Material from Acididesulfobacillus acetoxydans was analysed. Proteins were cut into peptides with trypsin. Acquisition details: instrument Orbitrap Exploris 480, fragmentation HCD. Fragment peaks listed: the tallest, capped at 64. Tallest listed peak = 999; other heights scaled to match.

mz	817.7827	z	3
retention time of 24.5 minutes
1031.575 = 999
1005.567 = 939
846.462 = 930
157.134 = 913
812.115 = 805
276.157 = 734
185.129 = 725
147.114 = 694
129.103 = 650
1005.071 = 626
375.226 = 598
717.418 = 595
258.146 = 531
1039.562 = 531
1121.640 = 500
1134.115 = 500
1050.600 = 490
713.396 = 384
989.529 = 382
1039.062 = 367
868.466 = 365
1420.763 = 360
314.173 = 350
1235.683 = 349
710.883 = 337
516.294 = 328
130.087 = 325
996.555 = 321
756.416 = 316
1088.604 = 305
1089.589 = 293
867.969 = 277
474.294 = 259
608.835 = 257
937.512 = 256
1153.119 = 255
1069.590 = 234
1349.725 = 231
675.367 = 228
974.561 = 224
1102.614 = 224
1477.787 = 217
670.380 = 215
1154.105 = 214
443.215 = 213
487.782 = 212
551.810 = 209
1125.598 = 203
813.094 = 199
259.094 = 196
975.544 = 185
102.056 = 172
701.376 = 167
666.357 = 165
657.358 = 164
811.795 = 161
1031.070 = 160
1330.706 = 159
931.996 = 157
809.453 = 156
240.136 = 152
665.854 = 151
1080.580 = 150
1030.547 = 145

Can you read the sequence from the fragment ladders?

The precursor, m/z 817.7827 with charge state 3+, has neutral mass 2450.326 Da.

y ladder as read from the C-terminus, with water plus a proton (19.018) as the base:
y1 147.114: +128.096 = K
y2 276.157: +129.043 = E
y3 375.226: +99.069 = V
y4 474.294: +99.068 = V
y? 717.418: +243.124 = possibly D + K, or R + S (order not shown)
y? 846.462: +129.044 = E
y? 974.561: +128.099 = K
y? 1031.575: +57.014 = G
y? 1102.614: +71.039 = A
y? 1330.706: +228.092 = possibly D + L/I, or E + V, or M + P, or N + N (order not shown)
MH+ - last y ion: 1120.63 = a stretch that the mass alone does not identify

b ladder from the N-terminus, baseline proton = 1.007:
b2 185.129: +184.122 = possibly A + L/I (order not shown)
b3 314.173: +129.044 = E
b4 443.215: +129.042 = E
b? 809.453: +366.238 = a stretch that the mass alone does not identify
b? 937.512: +128.059 = Q
b? 1050.600: +113.088 = L/I
b? 1121.640: +71.040 = A
b? 1235.683: +114.043 = N
b? 1349.725: +114.042 = N
b? 1420.763: +71.038 = A
b? 1477.787: +57.024 = G

Putting the steps together: <184.122>EE<366.238>QLANNAGKE<243.124>VVEK. This is not a full sequence. Leu and Ile weigh the same, so both are written L.

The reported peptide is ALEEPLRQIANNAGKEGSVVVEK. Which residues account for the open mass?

Gap 184.122 -> AL (184.121)
Gap 366.238 -> PLR (366.238)
Gap 243.124 -> GSV (243.122)
The whole peptide comes to 2450.313 Da, against 2450.326 measured.

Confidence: confident, 99%
Peak identities: immonium E at 102.06; y1-H2O at 129.10; y1-NH3 at 130.09; y1 at 147.11; a2 at 157.13; b2 at 185.13; y2-H2O at 258.15; int EE at 259.09; y2 at 276.16; b3 at 314.17; y3 at 375.23; b4 at 443.22; y4 at 474.29; y9²⁺ at 487.78; y10²⁺ at 516.29; y11²⁺ at 551.81; y12²⁺ at 608.84; y13²⁺ at 665.85; b12-H2O²⁺ at 666.36; b12²⁺ at 675.37; y14²⁺ at 701.38; b13²⁺ at 710.88; y20³⁺ at 713.40; y7 at 717.42; b7 at 809.45; precursor-NH3³⁺ at 812.12; y8 at 846.46; b16²⁺ at 867.97; b16²⁺+i at 868.47; b8 at 937.51; y9 at 974.56; b19²⁺ at 989.53; y19-NH3²⁺ at 996.56; y19²⁺ at 1005.07; y19²⁺+i at 1005.57; b20-NH3²⁺ at 1030.55; y10 at 1031.58; b20²⁺ at 1039.06; b20²⁺+i at 1039.56; b9 at 1050.60; y20²⁺ at 1069.59; b21²⁺ at 1088.60; y11 at 1102.61; b10 at 1121.64; y21-NH3²⁺ at 1125.60; y21²⁺ at 1134.12; b22²⁺ at 1153.12; b11 at 1235.68; y13 at 1330.71; b12 at 1349.73; b13 at 1420.76; b14 at 1477.79